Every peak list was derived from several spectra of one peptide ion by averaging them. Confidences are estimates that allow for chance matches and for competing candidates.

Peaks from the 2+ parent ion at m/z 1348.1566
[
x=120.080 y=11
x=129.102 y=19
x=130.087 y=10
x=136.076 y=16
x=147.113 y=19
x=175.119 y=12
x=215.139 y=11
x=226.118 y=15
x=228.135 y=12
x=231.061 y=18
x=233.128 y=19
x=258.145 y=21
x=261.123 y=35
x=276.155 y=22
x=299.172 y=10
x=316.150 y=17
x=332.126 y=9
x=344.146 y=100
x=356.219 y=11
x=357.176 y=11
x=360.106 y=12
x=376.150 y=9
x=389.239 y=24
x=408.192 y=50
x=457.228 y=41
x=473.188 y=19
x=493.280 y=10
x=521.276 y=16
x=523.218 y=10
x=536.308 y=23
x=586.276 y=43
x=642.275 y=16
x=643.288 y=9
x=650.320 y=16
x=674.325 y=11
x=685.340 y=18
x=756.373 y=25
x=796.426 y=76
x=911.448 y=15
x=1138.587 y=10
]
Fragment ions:
y(1) +K: 147.113
y(2) +E: 276.155
y(3) +I: 389.239
y(4) +F: 536.308
y(6) +PY: 796.426
y(7) +D: 911.448
y(9) +LN: 1138.587
b(2) +DD: 231.061
b(3) +L: 344.146
b(4) +L: 457.228
b(5) +E: 586.276
b(6) +V: 685.340
b(7) +A: 756.373
y(1)-H2O: 129.102
y(1)-NH3: 130.087
y(2)-H2O: 258.145
a(3): 316.150
internal LN: 228.135
internal PY-CO: 233.128
internal PY: 261.123
internal ALN: 299.172
internal AME: 332.126
internal LLE: 356.219
internal DPY: 376.150
internal PYF: 408.192
internal PYFI: 521.276
internal DPYF: 523.218
internal PYFIE: 650.320
F immonium: 120.080
Y immonium: 136.076
Assignment: DDLLEVAMELEN(deam)IALNDPYFIEK
Confidence in the match: good, 85%
Competing matches: DDLLEVAMELENIALN(deam)DPYFIEK [speculative, 10%]
The doubt is over which residue is modified.
Modified residues: deamidation on N12
Matched intensity: 85%
Bond coverage: 13 of 22
Protein: Citrate synthase (gltA, P0ABH7)
Location: 334-356
Order not fixed by the main ion series: M8-A14, L15-N16, P18-Y19

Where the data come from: The sample is from Escherichia coli. The experiment used HCD for fragmentation.